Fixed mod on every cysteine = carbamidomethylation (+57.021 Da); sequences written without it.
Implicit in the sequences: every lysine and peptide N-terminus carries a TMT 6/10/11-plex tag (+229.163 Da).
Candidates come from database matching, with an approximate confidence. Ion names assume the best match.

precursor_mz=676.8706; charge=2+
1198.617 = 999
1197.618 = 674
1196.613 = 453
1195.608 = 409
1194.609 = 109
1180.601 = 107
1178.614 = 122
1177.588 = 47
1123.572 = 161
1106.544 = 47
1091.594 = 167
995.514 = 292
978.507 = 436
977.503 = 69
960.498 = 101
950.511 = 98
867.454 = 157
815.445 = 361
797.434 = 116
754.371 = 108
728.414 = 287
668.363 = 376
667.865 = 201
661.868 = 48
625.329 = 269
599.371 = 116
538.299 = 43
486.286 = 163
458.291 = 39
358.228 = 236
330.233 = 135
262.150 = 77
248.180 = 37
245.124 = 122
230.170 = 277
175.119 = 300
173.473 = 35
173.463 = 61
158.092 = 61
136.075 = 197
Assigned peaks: 136.075: imm(Y); 158.092: y1-NH3; 175.119: y1; 230.170: tag ion; 245.124: y2-NH3; 262.150: y2; 330.233: a1; 358.228: b1; 458.291: a2; 486.286: b2; 538.299: y4; 599.371: b3; 625.329: y5; 667.865: parent-H2O²⁺; 668.363: parent-NH3²⁺; 728.414: b4; 754.371: y6; 797.434: b5-H2O; 815.445: b5; 867.454: y7; 950.511: a6; 960.498: b6-H2O; 977.503: y8-H2O; 978.507: b6; 995.514: y8; 1091.594: b7; 1178.614: b8
ID: QQLESYISR [very high, 99%]
Modified residues: only the fixed ones; Elemental formula: C56[13C]4H98N15[15N]O19; Monoisotopic mass: 1351.7299 Da; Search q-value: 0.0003; Protein's organism: Chaetomium thermophilum

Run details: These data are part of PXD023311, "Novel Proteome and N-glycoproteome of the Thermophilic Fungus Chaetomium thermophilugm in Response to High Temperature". The sample analysed here came from Thermochaetoides thermophila. The peptides result from digestion with trypsin. Acquisition: HCD on Q Exactive Plus.